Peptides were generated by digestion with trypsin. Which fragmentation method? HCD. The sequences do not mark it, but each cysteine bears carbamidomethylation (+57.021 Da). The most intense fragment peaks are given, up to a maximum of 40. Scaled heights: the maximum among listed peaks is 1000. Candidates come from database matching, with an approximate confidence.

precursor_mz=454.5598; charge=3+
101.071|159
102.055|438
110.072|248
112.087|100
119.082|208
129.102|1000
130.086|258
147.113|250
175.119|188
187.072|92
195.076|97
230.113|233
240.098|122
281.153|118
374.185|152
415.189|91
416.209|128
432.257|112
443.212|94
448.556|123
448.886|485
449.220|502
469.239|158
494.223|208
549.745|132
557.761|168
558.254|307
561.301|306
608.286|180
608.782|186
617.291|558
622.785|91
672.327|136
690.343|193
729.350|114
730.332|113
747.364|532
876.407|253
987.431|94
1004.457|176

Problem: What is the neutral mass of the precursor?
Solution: 1360.658 Da, obtained as 3 × (m/z − 1.00728).

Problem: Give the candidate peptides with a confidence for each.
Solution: KTQQEGEEREK
ID confidence: 99%

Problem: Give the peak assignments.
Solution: y1 147.113, y3 432.257, y4 561.301, y4++ 281.153, y5 690.343, y6 747.364, y6++ 374.185, y7 876.407, y8 1004.457, y10++ 617.291, b6 672.327, b10++ 608.286, y1-H2O 129.102, y1-NH3 130.086, y6-H2O 729.350, y6-NH3 730.332, y8-NH3 987.431, y8-NH3++ 494.223, y9-H2O++ 557.761, y9-NH3++ 558.254, y10-NH3++ 608.782, b4-NH3 469.239, prec-H2O+++ 448.556, prec-NH3+++ 448.886, internal EG 187.072, internal TQ 230.113, Imm-Q 101.071, Imm-E 102.055, Imm-R-NH3 112.087, prec-NH3+++ M+1 449.220

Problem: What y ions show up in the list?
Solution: y1, y3, y4, y5, y6, y7, y8 and y10.